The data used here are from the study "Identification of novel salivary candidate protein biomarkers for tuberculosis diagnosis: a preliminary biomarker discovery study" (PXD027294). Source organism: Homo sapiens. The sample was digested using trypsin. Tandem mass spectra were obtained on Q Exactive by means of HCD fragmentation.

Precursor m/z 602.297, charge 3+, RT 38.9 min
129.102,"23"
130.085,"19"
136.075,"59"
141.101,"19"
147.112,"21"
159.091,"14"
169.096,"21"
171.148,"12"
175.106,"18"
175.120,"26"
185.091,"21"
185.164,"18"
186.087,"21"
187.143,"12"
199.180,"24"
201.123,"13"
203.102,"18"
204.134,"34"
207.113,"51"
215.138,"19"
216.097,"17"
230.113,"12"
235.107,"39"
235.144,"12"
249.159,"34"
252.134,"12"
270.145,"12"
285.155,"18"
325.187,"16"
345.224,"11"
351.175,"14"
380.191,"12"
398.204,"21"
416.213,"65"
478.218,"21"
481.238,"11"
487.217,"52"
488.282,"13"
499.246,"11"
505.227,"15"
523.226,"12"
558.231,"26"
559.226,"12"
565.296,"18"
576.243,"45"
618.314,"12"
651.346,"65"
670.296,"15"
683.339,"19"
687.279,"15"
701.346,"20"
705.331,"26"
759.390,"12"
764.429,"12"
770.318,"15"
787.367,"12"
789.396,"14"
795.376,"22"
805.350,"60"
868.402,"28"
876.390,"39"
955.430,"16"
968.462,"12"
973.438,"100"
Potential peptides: {"TTSSQLTLPATQC(cam)PDGK": "almost certain"}
Modified residues: carbamidomethylation on C13
Formula: C74H125N21O29S
Calculated mass: 1803.8673 Da
Observed mass: 1803.869 Da
Annotated peaks: 973.438: y9; 416.213: y4; 805.350: y7; 576.243: y5; 876.390: y8; 204.134: y2; 558.231: y5-18; 129.102: y1-18; 147.112: y1; 185.091: b2-18; 169.096: int. PA; 478.218: y9-18(2+); 398.204: y4-18; 701.346: b7-18; 215.138: int. LT; 130.085: y1-17; 141.101: int. PA-28; 175.106: a2; 203.102: b2; 216.097: int. SQ; 955.430: y9-18; 687.279: y6-17; 505.227: b5; 187.143: int. LT-28; 252.134: int. PAT-18; 230.113: int. TQ; 270.145: int. PAT